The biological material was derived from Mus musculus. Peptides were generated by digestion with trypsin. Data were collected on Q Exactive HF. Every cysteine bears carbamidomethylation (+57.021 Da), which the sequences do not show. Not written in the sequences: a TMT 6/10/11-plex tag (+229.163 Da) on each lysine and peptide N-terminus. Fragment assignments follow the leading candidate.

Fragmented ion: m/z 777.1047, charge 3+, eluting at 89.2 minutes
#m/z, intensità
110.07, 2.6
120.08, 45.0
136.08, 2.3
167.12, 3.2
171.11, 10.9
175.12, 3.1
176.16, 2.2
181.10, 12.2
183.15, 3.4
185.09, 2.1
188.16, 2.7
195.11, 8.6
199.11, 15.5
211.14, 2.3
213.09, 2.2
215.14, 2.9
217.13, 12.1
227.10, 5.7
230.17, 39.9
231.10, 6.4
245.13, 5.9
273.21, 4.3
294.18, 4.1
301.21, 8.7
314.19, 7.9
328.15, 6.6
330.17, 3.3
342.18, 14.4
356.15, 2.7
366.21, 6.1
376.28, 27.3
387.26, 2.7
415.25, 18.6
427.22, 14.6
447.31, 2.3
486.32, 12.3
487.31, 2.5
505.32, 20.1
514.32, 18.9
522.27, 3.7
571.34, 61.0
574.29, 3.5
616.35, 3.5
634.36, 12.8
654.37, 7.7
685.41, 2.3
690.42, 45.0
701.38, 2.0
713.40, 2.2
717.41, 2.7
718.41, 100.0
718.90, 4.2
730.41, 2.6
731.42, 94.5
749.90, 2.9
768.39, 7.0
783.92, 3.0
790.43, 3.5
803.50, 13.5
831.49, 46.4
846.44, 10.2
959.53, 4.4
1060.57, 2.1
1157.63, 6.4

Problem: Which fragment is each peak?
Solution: 376.28 (y1 +K) | 505.32 (y2 +E) | 634.36 (y3 +E) | 731.42 (y4 +P) | 366.21 (y4++) | 846.44 (y5 +D) | 959.53 (y6 +L) | 1060.57 (y7 +T) | 1157.63 (y8 +P) | 701.38 (y10++ +PF) | 749.90 (y11++ +P) | 301.21 (b1 +A) | 415.25 (b2 +N) | 514.32 (b3 +V) | 571.34 (b4 +G) | 718.41 (b5 +F) | 831.49 (b6 +L) | 487.31 (y2-H2O) | 616.35 (y3-H2O) | 713.40 (y4-H2O) | 522.27 (y7-NH3++) | 273.21 (a1) | 387.26 (a2) | 486.32 (a3) | 690.42 (a5) | 803.50 (a6) | 167.12 (internal-PP-CO) | 171.11 (internal-PT-CO) | 181.10 (internal-PT-H2O) | 183.15 (internal-LP-CO) | 185.09 (internal-DP-CO) | 195.11 (internal-PP) | 199.11 (internal-PT) | 211.14 (internal-LP) | 213.09 (internal-DP) | 215.14 (internal-TL) | 217.13 (internal-PF-CO) | 227.10 (internal-PE) | 245.13 (internal-PF) | 330.17 (internal-TLD) | 342.18 (internal-PPF) | 356.15 (internal-PEE) | 427.22 (internal-PTLD) | 120.08 (Imm-F) | 230.17 (cleaved tag)

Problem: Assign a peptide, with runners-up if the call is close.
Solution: ANVGFLPPFPTLDPEEK
Certainty: firm, 99%
Alternatives: none close

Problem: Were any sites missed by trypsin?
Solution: None were missed.

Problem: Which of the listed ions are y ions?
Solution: y1, y2, y3, y4, y5, y6, y7, y8, y10 and y11.